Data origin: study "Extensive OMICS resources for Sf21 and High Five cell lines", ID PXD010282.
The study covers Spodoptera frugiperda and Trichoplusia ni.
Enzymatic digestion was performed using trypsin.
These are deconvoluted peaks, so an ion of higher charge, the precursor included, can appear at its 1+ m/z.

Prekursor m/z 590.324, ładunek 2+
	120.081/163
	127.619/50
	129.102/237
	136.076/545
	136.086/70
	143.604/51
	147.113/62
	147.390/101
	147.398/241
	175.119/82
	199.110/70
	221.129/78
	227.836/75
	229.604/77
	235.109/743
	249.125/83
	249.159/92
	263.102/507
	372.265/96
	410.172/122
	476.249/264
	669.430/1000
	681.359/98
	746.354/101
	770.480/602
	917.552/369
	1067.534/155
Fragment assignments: 120.081 (immonium F); 129.102 (y1-H2O+); 147.113 (y1+); 199.110 (int(TP)); 221.129 (int(FT-CO)); 235.109 (a2+); 249.125 (int(FT)); 263.102 (b2+); 372.265 (y3+); 410.172 (b3+); 669.430 (y6+); 770.480 (y7+); 917.552 (y8+)
Interpretation: DFFTPTVKPK 99%
Formula: C57H86N12O15; Matched intensity: 67%; Source protein: Dual specificity protein kinase Ttk (LOC113494617, A0A7E5VKL5); Species: Trichoplusia ni